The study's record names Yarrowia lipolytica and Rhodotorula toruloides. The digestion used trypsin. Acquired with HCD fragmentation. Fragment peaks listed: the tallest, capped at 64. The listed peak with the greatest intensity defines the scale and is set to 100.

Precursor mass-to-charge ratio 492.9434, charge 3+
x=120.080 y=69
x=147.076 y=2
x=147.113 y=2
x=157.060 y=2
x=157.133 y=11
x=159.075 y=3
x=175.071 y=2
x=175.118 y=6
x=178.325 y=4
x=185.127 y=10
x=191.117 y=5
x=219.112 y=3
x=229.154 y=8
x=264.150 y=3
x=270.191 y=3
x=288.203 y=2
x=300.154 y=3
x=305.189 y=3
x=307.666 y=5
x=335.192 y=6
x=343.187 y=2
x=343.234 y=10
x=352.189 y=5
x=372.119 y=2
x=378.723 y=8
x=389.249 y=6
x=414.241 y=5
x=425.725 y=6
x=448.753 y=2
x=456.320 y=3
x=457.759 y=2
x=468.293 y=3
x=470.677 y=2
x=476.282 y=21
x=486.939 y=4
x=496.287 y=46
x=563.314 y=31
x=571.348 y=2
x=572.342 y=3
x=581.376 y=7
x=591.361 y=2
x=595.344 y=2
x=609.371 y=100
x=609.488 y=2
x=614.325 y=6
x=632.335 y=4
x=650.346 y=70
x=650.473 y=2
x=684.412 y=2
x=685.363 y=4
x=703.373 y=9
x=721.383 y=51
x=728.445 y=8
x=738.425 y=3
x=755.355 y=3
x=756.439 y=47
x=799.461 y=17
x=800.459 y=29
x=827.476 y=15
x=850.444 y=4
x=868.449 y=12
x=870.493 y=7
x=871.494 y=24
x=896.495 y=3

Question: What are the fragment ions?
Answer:
175.118,y1 +R
288.203,y2 +L
389.249,y3 +T
476.282,y4 +S
563.314,y5 +S
650.346,y6 +S
721.383,y7 +A
868.449,y8 +F
270.191,b2 +RL
496.287,b4 +PE
609.371,b5 +L
305.189,b5^2+
756.439,b6 +F
378.723,b6^2+
827.476,b7 +A
414.241,b7^2+
457.759,b8^2+ +S
632.335,y6-H2O
703.373,y7-H2O
352.189,y7-H2O^2+
850.444,y8-H2O
425.725,y8-H2O^2+
591.361,b5-H2O
738.425,b6-H2O
896.495,b8-H2O
448.753,b8-H2O^2+
468.293,a4
581.376,a5
728.445,a6
486.939,precursor-H2O^3+
147.076,internal SS-CO
157.060,internal SS-H2O
159.075,internal AS
175.071,internal SS
191.117,internal FA-CO
219.112,internal FA
120.080,F immonium

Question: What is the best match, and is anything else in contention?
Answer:
#1 RLPELFASSSTLR - 99%

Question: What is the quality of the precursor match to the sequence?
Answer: Against the calculated m/z of 492.9438, the error is -0.8 ppm.

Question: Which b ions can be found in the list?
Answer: b2, b4, b5, b6, b7 and b8.

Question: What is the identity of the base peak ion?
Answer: mz=609.371; ion=b5; description=the first 5 residues (RLPEL), charge 1+